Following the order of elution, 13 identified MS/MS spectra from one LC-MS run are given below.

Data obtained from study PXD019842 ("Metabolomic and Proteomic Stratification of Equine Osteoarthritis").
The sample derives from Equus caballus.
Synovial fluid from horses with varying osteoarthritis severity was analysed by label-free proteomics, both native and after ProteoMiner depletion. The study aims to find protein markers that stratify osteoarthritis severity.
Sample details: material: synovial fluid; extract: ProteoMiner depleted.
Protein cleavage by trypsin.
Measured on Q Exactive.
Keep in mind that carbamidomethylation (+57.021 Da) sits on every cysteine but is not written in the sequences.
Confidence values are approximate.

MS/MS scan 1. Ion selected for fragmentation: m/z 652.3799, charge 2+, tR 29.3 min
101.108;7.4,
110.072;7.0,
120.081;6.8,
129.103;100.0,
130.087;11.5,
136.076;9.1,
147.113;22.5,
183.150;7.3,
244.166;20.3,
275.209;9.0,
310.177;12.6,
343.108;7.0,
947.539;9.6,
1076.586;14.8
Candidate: KVESLEETLKK - fairly confident
Intensity explained: 71%
Peak identities: 101.108 is a1; 129.103 is y1-H2O; 130.087 is y1-NH3; 147.113 is y1; 275.209 is y2; 947.539 is y8; 1076.586 is y9

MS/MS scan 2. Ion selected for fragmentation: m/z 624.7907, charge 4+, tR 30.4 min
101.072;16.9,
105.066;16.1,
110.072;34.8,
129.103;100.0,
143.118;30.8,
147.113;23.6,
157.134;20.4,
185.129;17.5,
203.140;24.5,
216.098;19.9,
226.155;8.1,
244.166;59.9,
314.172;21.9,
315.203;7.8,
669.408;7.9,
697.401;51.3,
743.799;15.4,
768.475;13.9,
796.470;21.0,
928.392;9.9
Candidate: AVGRLEAVSQSSDMHCGHGDSAPK - fairly confident
Intensity explained: 82%
Peak identities: 101.072 is imm Q; 110.072 is imm H; 129.103 is y1-H2O; 143.118 is a2; 147.113 is y1; 216.098 is internal-SQ; 226.155 is y2-H2O; 244.166 is y2; 314.172 is internal-LEA; 315.203 is y3; 669.408 is a7; 697.401 is b7; 768.475 is a8; 796.470 is b8; 928.392 is y9

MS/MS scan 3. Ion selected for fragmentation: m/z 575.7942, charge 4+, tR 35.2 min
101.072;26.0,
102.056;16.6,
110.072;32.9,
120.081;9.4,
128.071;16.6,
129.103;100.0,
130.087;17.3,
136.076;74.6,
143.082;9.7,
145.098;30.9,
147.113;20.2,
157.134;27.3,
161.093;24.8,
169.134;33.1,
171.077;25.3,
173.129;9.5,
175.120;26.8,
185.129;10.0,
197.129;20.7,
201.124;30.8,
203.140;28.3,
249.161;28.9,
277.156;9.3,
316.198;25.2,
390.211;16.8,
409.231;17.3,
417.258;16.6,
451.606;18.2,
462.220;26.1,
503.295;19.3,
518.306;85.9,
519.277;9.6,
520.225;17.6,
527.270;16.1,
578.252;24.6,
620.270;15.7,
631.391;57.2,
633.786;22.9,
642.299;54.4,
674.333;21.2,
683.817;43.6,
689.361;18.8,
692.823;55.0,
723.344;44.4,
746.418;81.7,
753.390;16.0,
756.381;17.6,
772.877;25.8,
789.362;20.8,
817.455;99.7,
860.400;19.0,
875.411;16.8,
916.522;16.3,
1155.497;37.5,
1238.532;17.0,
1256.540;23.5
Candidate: KPVLRDGDGDDDTVADITNRK - fairly confident
Intensity explained: 46%
Peak identities: 129.103 is y1-H2O; 130.087 is y1-NH3; 147.113 is y1; 316.198 is y5^2+; 409.231 is y7^2+; 417.258 is y3; 462.220 is b13^3+; 518.306 is y4; 527.270 is b10^2+; 631.391 is y5; 633.786 is b12-NH3^2+; 642.299 is b12^2+; 683.817 is b13-H2O^2+; 692.823 is b13^2+; 746.418 is y6; 817.455 is y7; 916.522 is y8

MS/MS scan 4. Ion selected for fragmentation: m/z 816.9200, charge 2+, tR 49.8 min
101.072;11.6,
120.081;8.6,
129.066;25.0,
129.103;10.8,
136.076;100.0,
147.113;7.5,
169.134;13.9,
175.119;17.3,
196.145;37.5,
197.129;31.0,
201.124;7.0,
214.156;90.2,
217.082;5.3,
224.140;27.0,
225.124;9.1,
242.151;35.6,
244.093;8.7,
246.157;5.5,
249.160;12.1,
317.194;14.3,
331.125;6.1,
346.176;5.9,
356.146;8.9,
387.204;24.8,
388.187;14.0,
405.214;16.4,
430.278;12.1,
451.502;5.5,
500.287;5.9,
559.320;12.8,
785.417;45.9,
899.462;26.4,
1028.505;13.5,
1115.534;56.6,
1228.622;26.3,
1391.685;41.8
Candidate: QIYLSENPEEIAAR - confident
Intensity explained: 80%
Peak identities: 101.072 is a1; 136.076 is imm Y; 175.119 is y1; 201.124 is internal-LS; 214.156 is a2; 217.082 is internal-SE; 224.140 is b2-H2O; 225.124 is b2-NH3; 242.151 is b2; 244.093 is internal-EN; 246.157 is y2; 317.194 is y3; 331.125 is internal-SEN; 356.146 is internal-PEE; 387.204 is b3-H2O; 388.187 is b3-NH3; 405.214 is b3; 430.278 is y4; 500.287 is b4-H2O; 559.320 is y5; 785.417 is y7; 899.462 is y8; 1028.505 is y9; 1115.534 is y10; 1228.622 is y11; 1391.685 is y12

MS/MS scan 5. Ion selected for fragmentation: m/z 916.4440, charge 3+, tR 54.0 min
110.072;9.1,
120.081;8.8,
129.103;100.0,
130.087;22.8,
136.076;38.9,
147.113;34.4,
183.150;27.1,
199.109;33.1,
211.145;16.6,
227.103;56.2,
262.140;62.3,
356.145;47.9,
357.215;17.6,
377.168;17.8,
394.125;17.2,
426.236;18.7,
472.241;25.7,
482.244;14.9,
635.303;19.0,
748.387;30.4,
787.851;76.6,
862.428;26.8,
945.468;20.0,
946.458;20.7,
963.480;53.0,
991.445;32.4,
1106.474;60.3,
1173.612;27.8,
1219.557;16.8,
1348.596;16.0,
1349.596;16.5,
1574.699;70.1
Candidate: KLDDYLNTPLPEEIDANTRGDDDK - confident
Intensity explained: 98%
Peak identities: 129.103 is y1-H2O; 130.087 is y1-NH3; 136.076 is imm Y; 147.113 is y1; 183.150 is internal-PL-CO; 199.109 is internal-TP; 211.145 is internal-PL; 227.103 is internal-PE; 262.140 is y2; 356.145 is internal-PEE; 357.215 is b3; 377.168 is y3; 394.125 is internal-DDY; 426.236 is internal-LNTP; 472.241 is b4; 482.244 is b8^2+; 635.303 is b5; 748.387 is b6; 787.851 is y14^2+; 862.428 is b7; 945.468 is b8-H2O; 946.458 is b8-NH3; 963.480 is b8; 991.445 is y9; 1106.474 is y10; 1173.612 is b10; 1219.557 is y11; 1348.596 is y12; 1349.596 is y12 iso1; 1574.699 is y14

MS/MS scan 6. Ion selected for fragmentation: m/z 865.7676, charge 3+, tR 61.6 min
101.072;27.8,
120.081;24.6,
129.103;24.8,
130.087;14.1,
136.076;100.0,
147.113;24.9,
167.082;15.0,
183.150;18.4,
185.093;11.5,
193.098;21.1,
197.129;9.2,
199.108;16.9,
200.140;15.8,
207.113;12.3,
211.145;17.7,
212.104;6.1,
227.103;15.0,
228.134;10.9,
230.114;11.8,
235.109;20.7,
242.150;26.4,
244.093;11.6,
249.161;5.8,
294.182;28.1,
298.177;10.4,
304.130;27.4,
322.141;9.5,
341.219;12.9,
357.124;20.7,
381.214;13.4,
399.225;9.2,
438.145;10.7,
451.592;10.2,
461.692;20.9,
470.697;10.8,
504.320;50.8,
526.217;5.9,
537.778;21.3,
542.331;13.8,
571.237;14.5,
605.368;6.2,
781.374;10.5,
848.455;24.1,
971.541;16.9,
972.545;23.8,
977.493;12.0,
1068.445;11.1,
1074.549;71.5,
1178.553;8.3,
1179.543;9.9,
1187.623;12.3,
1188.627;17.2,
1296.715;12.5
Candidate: QMNYSTNTQIQVLPEGGETPIFK - fairly confident
Intensity explained: 65%
Peak identities: 101.072 is a1; 120.081 is imm F; 129.103 is y1-H2O; 130.087 is y1-NH3; 136.076 is imm Y; 147.113 is y1; 183.150 is internal-LP-CO; 199.108 is internal-TP; 200.140 is internal-QV-CO; 211.145 is internal-LP; 212.104 is internal-TQ-H2O; 227.103 is internal-PE; 228.134 is internal-QV; 230.114 is internal-TQ; 242.150 is internal-QI; 244.093 is internal-EGG; 294.182 is y2; 341.219 is internal-IQV; 357.124 is b3-NH3; 504.320 is y4; 537.778 is y10^2+; 571.237 is internal-PEGGET; 605.368 is y5; 848.455 is y8; 977.493 is y9; 1068.445 is b9; 1074.549 is y10

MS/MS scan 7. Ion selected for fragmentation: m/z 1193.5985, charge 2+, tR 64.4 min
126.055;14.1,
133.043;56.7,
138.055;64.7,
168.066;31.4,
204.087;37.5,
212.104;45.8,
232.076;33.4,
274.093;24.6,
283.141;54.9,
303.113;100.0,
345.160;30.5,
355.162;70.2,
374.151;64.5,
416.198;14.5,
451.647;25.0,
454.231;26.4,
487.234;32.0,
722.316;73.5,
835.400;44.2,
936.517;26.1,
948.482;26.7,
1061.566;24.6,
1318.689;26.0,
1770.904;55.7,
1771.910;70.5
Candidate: AACALEPEQVQQLLLSCQEAK - fairly confident
Intensity explained: 64%
Peak identities: 133.043 is imm C(cam); 303.113 is b3; 345.160 is internal-CAL; 355.162 is internal-PEQ; 374.151 is b4; 416.198 is internal-ACAL; 454.231 is internal-PEQV; 487.234 is b5; 722.316 is y6; 835.400 is y7; 948.482 is y8; 1061.566 is y9; 1770.904 is y15; 1771.910 is y15 iso1

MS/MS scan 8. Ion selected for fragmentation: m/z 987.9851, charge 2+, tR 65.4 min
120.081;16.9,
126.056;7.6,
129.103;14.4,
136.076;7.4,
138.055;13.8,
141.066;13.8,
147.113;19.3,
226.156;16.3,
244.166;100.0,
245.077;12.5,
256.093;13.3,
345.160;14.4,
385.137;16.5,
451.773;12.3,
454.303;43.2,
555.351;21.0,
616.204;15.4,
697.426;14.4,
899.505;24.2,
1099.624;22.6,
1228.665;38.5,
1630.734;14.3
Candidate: GTDECAIESIAMAATPIPK - fairly confident
Intensity explained: 85%
Peak identities: 129.103 is y1-H2O; 141.066 is b2-H2O; 147.113 is y1; 226.156 is y2-H2O; 244.166 is y2; 245.077 is internal-DE; 256.093 is b3-H2O; 345.160 is internal-CAI; 385.137 is b4-H2O; 454.303 is y4; 555.351 is y5; 616.204 is b6-H2O; 697.426 is y7; 899.505 is y9; 1099.624 is y11; 1228.665 is y12

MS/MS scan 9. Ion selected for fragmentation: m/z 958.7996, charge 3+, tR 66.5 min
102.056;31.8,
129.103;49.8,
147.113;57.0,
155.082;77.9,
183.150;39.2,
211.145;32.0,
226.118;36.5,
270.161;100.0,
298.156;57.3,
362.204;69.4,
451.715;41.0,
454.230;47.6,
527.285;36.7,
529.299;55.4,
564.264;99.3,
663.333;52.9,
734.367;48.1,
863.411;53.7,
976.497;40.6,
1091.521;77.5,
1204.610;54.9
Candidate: VGEAGLLSVDCSEAGPGALDLEAVSDSGAK - fairly confident
Intensity explained: 72%
Peak identities: 102.056 is imm E; 129.103 is a2; 147.113 is y1; 155.082 is internal-GP; 226.118 is internal-AGP; 362.204 is y4; 454.230 is internal-PGALD; 527.285 is b6; 564.264 is y6; 663.333 is y7; 734.367 is y8; 863.411 is y9; 976.497 is y10; 1091.521 is y11; 1204.610 is y12

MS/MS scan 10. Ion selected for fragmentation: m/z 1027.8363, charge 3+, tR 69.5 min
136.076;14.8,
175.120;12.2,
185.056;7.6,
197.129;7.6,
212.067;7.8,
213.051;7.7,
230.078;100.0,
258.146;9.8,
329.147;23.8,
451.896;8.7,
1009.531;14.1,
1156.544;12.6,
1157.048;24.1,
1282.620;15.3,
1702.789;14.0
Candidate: DNVAGVTLPVFEHYQEGTDSYELTGLAR - fairly confident
Intensity explained: 94%
Peak identities: 136.076 is imm Y; 175.120 is y1; 197.129 is internal-PV; 212.067 is b2-H2O; 213.051 is b2-NH3; 230.078 is b2; 258.146 is internal-GVT; 329.147 is b3; 1009.531 is y9; 1156.544 is y20^2+; 1157.048 is y20^2+ iso1; 1282.620 is y12; 1702.789 is y15

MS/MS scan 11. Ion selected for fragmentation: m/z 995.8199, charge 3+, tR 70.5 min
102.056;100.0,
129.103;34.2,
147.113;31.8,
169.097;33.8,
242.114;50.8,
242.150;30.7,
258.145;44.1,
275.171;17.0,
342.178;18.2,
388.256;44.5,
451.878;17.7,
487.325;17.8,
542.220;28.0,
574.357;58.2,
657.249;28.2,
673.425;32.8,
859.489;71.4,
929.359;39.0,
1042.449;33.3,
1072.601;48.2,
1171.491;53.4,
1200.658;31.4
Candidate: (+42.01)-SEPGSGGGEDGSAGLEVSAVQNVADVSVLQK - fairly confident
Intensity explained: 73%
Peak identities: 102.056 is a1; 129.103 is y1-H2O; 147.113 is y1; 242.114 is internal-PGS; 242.150 is internal-LQ; 258.145 is y2-NH3; 275.171 is y2; 342.178 is internal-VQN; 388.256 is y3; 487.325 is y4; 574.357 is y5; 673.425 is y6; 859.489 is y8; 1072.601 is y10; 1200.658 is y11

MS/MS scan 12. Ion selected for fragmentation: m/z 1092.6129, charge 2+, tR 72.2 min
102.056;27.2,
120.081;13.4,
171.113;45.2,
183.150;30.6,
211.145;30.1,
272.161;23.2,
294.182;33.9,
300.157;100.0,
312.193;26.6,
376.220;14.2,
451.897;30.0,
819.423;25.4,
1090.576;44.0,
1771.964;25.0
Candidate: LGEIPITVTAVSLAASDAVTQK - fairly confident
Intensity explained: 85%
Peak identities: 102.056 is imm E; 171.113 is b2; 183.150 is internal-IP-CO; 211.145 is internal-IP; 272.161 is a3; 294.182 is internal-PIT-H2O; 300.157 is b3; 312.193 is internal-PIT; 376.220 is y3; 819.423 is y8; 1090.576 is y11

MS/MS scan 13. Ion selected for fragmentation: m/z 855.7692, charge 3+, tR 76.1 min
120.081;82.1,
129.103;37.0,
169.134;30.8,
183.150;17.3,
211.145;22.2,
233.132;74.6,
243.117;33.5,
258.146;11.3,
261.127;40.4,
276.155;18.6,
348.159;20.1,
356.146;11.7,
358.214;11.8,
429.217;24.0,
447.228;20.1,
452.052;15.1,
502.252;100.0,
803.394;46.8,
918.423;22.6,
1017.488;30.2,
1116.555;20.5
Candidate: M(+15.99)ISVLPLFTSENTVVDGPFPEEK - fairly confident
Intensity explained: 93%
Peak identities: 120.081 is imm F; 129.103 is y1-H2O; 183.150 is internal-LP-CO; 211.145 is internal-LP; 233.132 is a2; 243.117 is b2-H2O; 258.146 is y2-H2O; 261.127 is b2; 276.155 is y2; 348.159 is b3; 356.146 is internal-PEE; 358.214 is internal-PLF; 429.217 is b4-H2O; 447.228 is b4; 502.252 is y4; 803.394 is y7; 918.423 is y8; 1017.488 is y9; 1116.555 is y10